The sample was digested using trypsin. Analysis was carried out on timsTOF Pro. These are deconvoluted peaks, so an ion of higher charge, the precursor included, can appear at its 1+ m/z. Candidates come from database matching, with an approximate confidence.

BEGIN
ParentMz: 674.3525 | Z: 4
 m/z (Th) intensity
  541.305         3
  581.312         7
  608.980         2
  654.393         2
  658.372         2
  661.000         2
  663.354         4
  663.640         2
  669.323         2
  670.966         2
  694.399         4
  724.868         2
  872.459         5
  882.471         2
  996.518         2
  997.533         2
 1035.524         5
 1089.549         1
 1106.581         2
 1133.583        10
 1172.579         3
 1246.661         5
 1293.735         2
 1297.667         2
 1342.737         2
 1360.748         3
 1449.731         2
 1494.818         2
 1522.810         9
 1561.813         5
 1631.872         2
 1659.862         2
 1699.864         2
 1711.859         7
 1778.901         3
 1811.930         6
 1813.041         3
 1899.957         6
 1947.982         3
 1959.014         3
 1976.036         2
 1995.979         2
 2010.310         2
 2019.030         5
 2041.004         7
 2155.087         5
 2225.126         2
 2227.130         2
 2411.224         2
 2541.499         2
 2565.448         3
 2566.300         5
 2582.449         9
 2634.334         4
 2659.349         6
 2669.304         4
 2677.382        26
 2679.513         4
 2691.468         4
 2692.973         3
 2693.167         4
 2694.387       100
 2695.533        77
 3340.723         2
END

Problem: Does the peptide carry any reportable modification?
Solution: Yes, it bears dioxidation on W16.

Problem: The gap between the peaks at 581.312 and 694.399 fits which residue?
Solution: A difference of 113.087 is observed; it matches leucine or isoleucine (L/I), residue mass 113.084.

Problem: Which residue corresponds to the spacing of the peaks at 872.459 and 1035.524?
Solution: Subtraction gives 163.065, which matches the residue mass of tyrosine (Y) (163.063).

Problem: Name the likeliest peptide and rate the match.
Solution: {"RPNVNLTSNHLLYHYW[Dioxidation]IAVSHK": "fairly high"}

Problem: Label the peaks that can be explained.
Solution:
* 541.31 = y5
* 581.31 = b5
* 654.39 = y6
* 694.40 = b6
* 724.87 = y11^2
* 872.46 = y7
* 882.47 = b8
* 996.52 = b9
* 1035.52 = y8
* 1133.58 = b10
* 1172.58 = y9
* 1246.66 = b11
* 1494.82 = a13
* 1522.81 = b13
* 1561.81 = y12
* 1631.87 = a14
* 1659.86 = b14
* 1899.96 = y15
* 2041.00 = b16
* 2225.13 = b18
* 2411.22 = b20
* 2694.39 = parent

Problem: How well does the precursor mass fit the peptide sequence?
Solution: Against the calculated m/z of 674.3529, the error is -0.7 ppm.